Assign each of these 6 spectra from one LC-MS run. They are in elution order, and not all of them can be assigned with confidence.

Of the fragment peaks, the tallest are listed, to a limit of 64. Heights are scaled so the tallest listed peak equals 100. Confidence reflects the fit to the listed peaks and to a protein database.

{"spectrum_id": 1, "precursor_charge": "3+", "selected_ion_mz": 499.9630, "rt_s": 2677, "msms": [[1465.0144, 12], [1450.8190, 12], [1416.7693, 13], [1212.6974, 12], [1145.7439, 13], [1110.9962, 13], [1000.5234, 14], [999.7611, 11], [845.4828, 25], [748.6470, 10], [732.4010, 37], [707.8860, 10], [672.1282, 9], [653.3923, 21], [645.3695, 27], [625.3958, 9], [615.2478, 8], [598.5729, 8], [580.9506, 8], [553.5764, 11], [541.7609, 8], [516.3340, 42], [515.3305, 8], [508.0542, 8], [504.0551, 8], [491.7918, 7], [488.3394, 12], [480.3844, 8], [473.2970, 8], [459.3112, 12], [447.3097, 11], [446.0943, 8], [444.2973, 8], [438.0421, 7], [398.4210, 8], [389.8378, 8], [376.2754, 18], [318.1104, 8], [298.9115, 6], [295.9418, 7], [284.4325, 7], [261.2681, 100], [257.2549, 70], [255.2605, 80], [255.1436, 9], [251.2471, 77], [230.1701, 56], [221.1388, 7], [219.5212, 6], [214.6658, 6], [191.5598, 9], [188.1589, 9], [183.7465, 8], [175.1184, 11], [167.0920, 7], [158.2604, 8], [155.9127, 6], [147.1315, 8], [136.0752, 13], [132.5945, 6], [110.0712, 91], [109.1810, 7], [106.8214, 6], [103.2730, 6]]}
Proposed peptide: K(tmt)TGHISPLYPR
Reliability: fairly high
Mods: a TMT 6/10/11-plex tag on K1
Formula: C66[13C]4H113N18[15N]O17
Error: +0.4 ppm
Explained intensity: 33%
Residues whose order the peaks leave open: K1-T2, P7-P10
Matched peaks: 175.12 y1+, 645.37 y5+, 732.40 y6+, 845.48 y7+, 459.31 b2+, 516.33 b3+, 653.39 b4+, 255.14 y2-NH3+, 488.34 a3+, 625.40 a4+, 110.07 imm H, 136.08 imm Y, 230.17 cleaved tag

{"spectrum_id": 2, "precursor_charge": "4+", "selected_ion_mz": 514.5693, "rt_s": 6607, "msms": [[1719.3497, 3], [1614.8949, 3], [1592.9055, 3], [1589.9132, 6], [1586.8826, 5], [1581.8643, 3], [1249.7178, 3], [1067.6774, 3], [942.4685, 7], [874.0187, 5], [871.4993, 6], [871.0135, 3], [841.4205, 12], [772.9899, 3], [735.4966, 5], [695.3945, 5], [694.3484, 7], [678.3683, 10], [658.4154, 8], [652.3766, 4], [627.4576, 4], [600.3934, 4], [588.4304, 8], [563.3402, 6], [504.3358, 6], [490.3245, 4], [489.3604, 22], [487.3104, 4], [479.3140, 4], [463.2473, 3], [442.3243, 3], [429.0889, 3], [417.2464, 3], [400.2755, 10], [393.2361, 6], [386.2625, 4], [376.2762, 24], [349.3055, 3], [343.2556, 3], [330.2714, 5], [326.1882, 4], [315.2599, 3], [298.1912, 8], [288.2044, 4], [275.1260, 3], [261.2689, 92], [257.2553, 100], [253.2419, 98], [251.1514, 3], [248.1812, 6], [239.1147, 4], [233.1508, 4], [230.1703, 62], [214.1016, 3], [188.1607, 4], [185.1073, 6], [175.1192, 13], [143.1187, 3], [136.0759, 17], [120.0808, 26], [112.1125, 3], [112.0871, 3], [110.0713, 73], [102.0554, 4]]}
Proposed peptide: (tmt)-YLGN(deam)REK(tmt)FVLK(tmt)
Reliability: fairly high
Mods: a TMT 6/10/11-plex tag on the N-terminus, deamidation on N4, a TMT 6/10/11-plex tag on K7 and a TMT 6/10/11-plex tag on K11
Formula: C88[13C]12H162N19[15N]3O23
Error: -0.8 ppm
Explained intensity: 25%
Organism: Mytilus galloprovincialis
Residues whose order the peaks leave open: L2-G3, R5-K7
Matched peaks: 376.28 y1+, 489.36 y2+, 588.43 y3+, 735.50 y4+, 393.24 b1+, 563.34 b3+, 678.37 b4+, 652.38 b7-NH3++, 102.06 imm E, 112.09 imm R-NH3, 120.08 imm F, 136.08 imm Y, 230.17 cleaved tag

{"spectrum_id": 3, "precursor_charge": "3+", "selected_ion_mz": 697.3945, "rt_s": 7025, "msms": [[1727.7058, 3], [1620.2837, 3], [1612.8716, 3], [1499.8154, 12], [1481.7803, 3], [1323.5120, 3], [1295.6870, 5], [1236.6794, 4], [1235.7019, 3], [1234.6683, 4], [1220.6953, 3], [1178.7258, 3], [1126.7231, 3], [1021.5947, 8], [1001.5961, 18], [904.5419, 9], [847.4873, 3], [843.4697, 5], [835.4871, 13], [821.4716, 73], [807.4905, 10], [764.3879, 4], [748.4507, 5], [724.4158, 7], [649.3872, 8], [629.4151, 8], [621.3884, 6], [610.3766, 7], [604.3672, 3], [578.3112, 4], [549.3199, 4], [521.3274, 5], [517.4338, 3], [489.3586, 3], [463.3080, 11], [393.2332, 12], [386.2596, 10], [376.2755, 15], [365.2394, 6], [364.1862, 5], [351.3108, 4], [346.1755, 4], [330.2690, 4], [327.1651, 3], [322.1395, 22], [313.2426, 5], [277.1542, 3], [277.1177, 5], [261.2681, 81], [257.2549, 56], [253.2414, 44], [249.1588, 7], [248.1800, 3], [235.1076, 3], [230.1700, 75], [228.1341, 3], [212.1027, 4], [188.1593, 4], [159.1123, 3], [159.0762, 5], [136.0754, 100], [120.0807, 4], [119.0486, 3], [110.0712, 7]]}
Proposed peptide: SAYLSVQYK(tmt)PNFSK(tmt)
Reliability: high
Mods: a TMT 6/10/11-plex tag on K9 and a TMT 6/10/11-plex tag on K14
Formula: C92[13C]8H154N20[15N]2O26
Error: +0.1 ppm
Explained intensity: 45%
Organism: Mytilus galloprovincialis
Residues whose order the peaks leave open: S1-A2, L4-Y8
Matched peaks: 376.28 y1+, 463.31 y2+, 610.38 y3+, 724.42 y4+, 821.47 y5+, 1178.73 y6+, 159.08 b2+, 322.14 b3+, 346.18 int YLS-H2O, 364.19 int YLS, 649.39 int QYK(tmt), 748.45 int VQYK(tmt), 120.08 imm F, 136.08 imm Y, 230.17 cleaved tag

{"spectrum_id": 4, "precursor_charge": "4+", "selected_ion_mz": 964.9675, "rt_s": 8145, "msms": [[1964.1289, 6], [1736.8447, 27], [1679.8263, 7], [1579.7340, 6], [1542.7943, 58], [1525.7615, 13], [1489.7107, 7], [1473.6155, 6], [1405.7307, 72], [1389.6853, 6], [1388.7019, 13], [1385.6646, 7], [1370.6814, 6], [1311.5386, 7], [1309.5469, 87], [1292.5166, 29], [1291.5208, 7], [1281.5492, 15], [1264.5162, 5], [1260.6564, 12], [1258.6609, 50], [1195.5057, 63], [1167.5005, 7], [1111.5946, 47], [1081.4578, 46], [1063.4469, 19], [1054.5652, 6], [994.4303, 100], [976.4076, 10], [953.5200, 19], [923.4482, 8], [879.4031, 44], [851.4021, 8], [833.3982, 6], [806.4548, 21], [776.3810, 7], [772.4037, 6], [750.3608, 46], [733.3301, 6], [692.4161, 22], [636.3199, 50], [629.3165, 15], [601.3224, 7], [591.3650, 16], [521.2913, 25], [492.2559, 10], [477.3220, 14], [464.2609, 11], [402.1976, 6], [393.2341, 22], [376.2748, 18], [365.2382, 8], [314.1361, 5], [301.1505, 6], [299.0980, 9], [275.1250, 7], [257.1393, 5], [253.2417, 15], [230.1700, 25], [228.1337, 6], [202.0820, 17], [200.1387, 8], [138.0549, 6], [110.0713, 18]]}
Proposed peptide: (tmt)-YQDNEDIHNVNDVSYN(deam)HHFYGIFGRNTK(tmt) via the M+1 peak
Reliability: very low
Next best: (tmt)-YQDNEDIHN(deam)VNDVSYNHHFYGIFGRNTK(tmt) via the M+1 peak [very low]; (tmt)-YQDNEDIHNVN(deam)DVSYNHHFYGIFGRNTK(tmt) via the M+1 peak [very low]
Organism: Mytilus galloprovincialis
Matched peaks (top candidate): 376.27 y1+, 477.32 y2+, 591.37 y3+, 393.23 b1+, 521.29 b2+, 636.32 b3+, 750.36 b4+, 879.40 b5+, 994.43 b6+, 733.33 b4-NH3+, 365.24 a1+, 464.26 int IHNV, 110.07 imm H, 230.17 cleaved tag

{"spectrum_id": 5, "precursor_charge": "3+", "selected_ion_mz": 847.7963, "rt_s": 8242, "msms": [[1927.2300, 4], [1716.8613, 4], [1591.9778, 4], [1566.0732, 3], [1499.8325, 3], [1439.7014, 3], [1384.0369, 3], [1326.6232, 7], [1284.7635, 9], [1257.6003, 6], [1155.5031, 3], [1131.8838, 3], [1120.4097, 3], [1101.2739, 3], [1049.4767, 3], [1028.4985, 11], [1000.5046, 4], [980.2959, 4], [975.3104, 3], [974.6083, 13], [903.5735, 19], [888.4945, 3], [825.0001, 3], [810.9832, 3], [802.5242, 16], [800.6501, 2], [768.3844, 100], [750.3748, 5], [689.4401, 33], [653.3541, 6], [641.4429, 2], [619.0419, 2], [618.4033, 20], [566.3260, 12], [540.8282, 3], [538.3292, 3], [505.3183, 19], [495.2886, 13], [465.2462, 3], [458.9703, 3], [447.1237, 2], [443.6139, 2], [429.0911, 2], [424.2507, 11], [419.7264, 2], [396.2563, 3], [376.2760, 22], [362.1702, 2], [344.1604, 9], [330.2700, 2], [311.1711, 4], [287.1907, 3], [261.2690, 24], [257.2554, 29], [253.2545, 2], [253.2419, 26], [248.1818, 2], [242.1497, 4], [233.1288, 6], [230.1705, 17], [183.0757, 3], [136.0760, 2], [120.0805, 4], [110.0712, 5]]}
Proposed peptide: (tmt)-GHAASDPYTAGS(-h2o)LQATLALEK(tmt)
Reliability: fairly high
Mods: a TMT 6/10/11-plex tag on the N-terminus, dehydration on S12 and a TMT 6/10/11-plex tag on K21
Formula: C107[13C]8H183N27[15N]2O35
Error: +1.2 ppm
Explained intensity: 68%
Organism: Mytilus galloprovincialis
Residues whose order the peaks leave open: P7-Y8, T9-G11
Matched peaks: 376.28 y1+, 505.32 y2+, 618.40 y3+, 689.44 y4+, 802.52 y5+, 903.57 y6+, 974.61 y7+, 1284.76 y10+, 287.19 b1+, 424.25 b2+, 495.29 b3+, 566.33 b4+, 653.35 b5+, 768.38 b6+, 1028.50 b8+, 1257.60 b11+, 1326.62 b12+, 1439.70 b13+, 750.37 b6-H2O+, 396.26 a2+, 538.33 a4+, 1000.50 a8+, 242.15 int LQ, 311.17 int S(-h2o)LQ, 344.16 int PYT-H2O, 362.17 int PYT, 110.07 imm H, 136.08 imm Y, 230.17 cleaved tag

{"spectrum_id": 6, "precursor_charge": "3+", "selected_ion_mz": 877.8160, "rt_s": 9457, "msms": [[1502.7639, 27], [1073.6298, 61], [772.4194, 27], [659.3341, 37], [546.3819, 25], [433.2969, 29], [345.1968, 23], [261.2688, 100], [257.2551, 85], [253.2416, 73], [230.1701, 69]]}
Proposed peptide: (tmt)-DWQLK(tmt)PGC(cam)N(deam)GGQWVIGK(tmt)
Reliability: fairly high
Mods: a TMT 6/10/11-plex tag on the N-terminus, a TMT 6/10/11-plex tag on K5, carbamidomethylation on C8, deamidation on N9 and a TMT 6/10/11-plex tag on K17
Formula: C111[13C]12H190N27[15N]3O31S
Error: +0.5 ppm
Explained intensity: 53%
Organism: Mytilus galloprovincialis
Residues whose order the peaks leave open: W2-Q3, P6-N9, G10-V14, G16-K17
Matched peaks: 433.30 y2+, 546.38 y3+, 1073.63 y8+, 1502.76 y12+, 345.20 b1+, 659.33 b3+, 772.42 b4+, 230.17 cleaved tag

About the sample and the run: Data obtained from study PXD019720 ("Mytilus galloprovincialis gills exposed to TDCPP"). This one is from Mytilus galloprovincialis. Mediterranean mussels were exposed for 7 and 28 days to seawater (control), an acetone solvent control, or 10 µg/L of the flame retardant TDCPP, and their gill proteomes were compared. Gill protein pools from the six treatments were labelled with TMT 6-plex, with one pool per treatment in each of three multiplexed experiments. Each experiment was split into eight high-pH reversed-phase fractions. The sample: run type: fraction series; material: gills; mixed conditions: control, solvent control (acetone) and TDCPP 10 µg/L at 7 and 28 days; extract: high pH reversed-phase peptide fraction; fraction: fraction 7. For digestion, trypsin was used. Which instrument? LTQ Orbitrap Elite.